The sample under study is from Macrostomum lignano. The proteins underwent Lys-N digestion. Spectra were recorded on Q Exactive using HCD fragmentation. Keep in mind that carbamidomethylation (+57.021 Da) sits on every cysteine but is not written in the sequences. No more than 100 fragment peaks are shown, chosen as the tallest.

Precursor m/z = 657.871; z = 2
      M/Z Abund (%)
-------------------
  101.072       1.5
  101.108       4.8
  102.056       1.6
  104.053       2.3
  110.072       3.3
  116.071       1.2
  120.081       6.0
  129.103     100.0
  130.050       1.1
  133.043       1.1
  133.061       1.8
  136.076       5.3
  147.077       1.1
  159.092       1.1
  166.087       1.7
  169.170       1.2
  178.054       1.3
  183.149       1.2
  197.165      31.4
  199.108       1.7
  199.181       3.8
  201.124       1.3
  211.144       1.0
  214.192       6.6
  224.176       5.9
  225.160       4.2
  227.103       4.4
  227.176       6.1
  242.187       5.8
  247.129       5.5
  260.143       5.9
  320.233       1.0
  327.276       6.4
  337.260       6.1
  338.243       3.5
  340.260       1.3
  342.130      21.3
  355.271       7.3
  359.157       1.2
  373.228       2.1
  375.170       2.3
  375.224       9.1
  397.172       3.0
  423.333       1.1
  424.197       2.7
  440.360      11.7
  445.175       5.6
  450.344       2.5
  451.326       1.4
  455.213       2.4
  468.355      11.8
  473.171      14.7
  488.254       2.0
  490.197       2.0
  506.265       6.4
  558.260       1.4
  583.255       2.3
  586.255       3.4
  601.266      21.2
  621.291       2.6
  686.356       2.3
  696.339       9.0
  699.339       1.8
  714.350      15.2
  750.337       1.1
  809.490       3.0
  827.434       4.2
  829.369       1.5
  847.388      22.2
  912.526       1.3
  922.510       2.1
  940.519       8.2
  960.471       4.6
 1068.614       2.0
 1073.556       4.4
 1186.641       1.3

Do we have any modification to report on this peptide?
No, there is none to report.

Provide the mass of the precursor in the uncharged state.
1313.727 Da, i.e. (m/z − 1.00728) × 2.

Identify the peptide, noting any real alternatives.
KILLPEDMKLD, secure

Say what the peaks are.
mz,ion
101.108,a1
102.056,imm(E)
104.053,imm(M)
214.192,a2
224.176,b2-H2O
225.160,b2-NH3
242.187,b2
247.129,y2
327.276,a3
337.260,b3-H2O
338.243,b3-NH3
340.260,int ILL
342.130,int PED
355.271,b3
373.228,int MKL
375.170,int DMK
375.224,y3
424.197,y7++
440.360,a4
450.344,b4-H2O
451.326,b4-NH3
455.213,int LPED
468.355,b4
473.171,int PEDM
488.254,y4-H2O
506.265,y4
601.266,int PEDMK
621.291,y5
714.350,int PEDMKL
750.337,y6
847.388,y7
912.526,a8
922.510,b8-H2O
940.519,b8
960.471,y8
1068.614,b9
1073.556,y9
1186.641,y10

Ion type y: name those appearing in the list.
y2, y3, y4, y5, y6, y7, y8, y9 and y10.

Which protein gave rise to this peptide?
WSC domain-containing protein (BOX15_Mlig001653g2, A0A267G7C1), residues 195 to 205.